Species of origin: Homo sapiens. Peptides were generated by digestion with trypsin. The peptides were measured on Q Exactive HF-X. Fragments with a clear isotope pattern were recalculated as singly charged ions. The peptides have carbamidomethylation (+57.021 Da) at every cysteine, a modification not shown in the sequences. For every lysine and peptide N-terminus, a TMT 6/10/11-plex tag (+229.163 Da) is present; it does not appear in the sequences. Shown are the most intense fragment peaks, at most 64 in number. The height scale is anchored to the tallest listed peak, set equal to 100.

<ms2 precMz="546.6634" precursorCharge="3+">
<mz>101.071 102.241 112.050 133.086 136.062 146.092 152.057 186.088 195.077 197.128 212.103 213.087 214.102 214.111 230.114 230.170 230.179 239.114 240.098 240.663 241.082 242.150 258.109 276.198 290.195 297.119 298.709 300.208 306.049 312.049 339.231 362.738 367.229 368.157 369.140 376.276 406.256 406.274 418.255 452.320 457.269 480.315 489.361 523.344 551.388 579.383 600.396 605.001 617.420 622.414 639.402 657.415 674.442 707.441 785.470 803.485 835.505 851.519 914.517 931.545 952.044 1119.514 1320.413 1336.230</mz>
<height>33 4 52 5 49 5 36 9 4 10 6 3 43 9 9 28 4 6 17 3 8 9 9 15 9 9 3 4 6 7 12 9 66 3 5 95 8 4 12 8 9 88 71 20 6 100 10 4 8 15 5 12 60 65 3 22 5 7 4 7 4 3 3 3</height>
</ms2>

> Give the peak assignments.
- y1, 376.28
- y2, 489.36
- y3, 617.42
- y4, 674.44
- y5, 803.49
- y6, 931.55
- b1, 367.23
- b2, 480.32
- b2²⁺, 240.66
- b3, 579.38
- b3²⁺, 290.20
- b4, 707.44
- b5, 835.51
- b5²⁺, 418.26
- y3-NH3, 600.40
- y4-NH3, 657.42
- y5-H2O, 785.47
- y6-NH3, 914.52
- y6-H2O²⁺, 457.27
- a1, 339.23
- a2, 452.32
- a3, 551.39
- internal GQ, 186.09
- internal QE-CO, 230.11
- internal QE-H2O, 240.10
- internal QL, 242.15
- internal QE, 258.11
- imm Q, 101.07
- intact tag, 230.17

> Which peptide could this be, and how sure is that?
HLVQQEGQLK (prob. 0.99)

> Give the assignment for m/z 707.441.
You are looking at b4 at m/z 707.441, which corresponds to the first 4 residues (HLVQ), charge 1+.

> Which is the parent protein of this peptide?
Involucrin (IVL, P07476), residues 395 to 404.

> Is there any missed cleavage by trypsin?
There are none.